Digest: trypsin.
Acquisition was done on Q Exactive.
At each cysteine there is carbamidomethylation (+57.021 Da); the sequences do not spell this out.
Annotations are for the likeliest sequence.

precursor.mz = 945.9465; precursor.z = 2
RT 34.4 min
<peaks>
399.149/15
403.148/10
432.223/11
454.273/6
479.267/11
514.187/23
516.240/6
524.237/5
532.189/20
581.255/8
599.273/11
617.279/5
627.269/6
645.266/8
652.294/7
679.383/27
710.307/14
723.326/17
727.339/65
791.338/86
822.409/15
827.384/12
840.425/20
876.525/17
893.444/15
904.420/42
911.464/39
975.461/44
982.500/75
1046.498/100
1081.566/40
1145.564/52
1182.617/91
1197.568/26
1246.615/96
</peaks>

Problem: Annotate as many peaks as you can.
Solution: 432.22 y3 | 791.34 y6 | 904.42 y7 | 975.46 y8 | 1046.50 y9 | 1145.56 y10 | 1246.62 y11 | 532.19 b5 | 645.27 b6 | 727.34 y6-CH4SO | 840.43 y7-CH4SO | 911.46 y8-CH4SO | 982.50 y9-CH4SO | 1081.57 y10-CH4SO | 1182.62 y11-CH4SO | 399.15 b4-H2O | 514.19 b5-H2O | 627.27 b6-H2O | 827.38 b8-H2O | 617.28 a6 | 403.15 TDAD internal

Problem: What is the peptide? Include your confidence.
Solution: ETDADITVAALPM[+15.9949]DEQR [0.99]